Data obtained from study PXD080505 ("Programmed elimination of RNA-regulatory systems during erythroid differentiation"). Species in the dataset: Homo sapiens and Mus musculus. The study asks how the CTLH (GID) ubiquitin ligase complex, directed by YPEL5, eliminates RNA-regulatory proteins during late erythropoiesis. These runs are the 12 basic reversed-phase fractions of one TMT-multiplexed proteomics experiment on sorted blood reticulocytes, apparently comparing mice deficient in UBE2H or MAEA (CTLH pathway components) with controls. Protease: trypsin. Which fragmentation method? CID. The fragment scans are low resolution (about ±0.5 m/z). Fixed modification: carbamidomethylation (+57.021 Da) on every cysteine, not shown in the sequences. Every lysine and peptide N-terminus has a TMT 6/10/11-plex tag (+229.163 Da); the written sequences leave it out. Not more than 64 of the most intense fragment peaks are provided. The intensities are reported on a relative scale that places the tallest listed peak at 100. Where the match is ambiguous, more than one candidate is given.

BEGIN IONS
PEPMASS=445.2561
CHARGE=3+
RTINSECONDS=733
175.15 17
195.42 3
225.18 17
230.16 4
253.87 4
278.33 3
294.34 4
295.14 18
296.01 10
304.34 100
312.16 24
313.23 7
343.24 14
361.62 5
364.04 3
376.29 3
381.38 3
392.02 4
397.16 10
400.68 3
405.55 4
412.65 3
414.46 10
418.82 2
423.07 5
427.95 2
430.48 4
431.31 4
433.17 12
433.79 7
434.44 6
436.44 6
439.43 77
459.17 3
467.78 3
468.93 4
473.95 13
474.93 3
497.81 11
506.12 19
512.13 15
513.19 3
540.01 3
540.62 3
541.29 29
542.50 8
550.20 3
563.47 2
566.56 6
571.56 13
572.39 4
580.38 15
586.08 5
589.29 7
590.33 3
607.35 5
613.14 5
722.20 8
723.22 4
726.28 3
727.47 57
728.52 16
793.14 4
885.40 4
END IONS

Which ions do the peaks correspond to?
- 175.15: y1 +R
- 312.16: y2 +H
- 225.18: y3++ +H
- 506.12: y4 +G
- 607.35: y5 +T
- 304.34: y5++
- 361.62: y6++ +D
- 397.16: y7++ +A
- 343.24: b1 +L
- 541.29: b3 +VV
- 727.47: b5 +AD
- 512.13: b8++ +TGH
- 580.38: b9++ +H
- 571.56: b9-H2O++
- 295.14: y2-NH3 or y5-H2O++
- 439.43: prec-H2O+++
- 728.52: b5 M+1

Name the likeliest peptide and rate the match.
LVVADTGHHR, 0.99

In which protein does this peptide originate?
NHL repeat-containing protein 2 (Nhlrc2, Q8BZW8, Mus musculus), residues 238 to 247.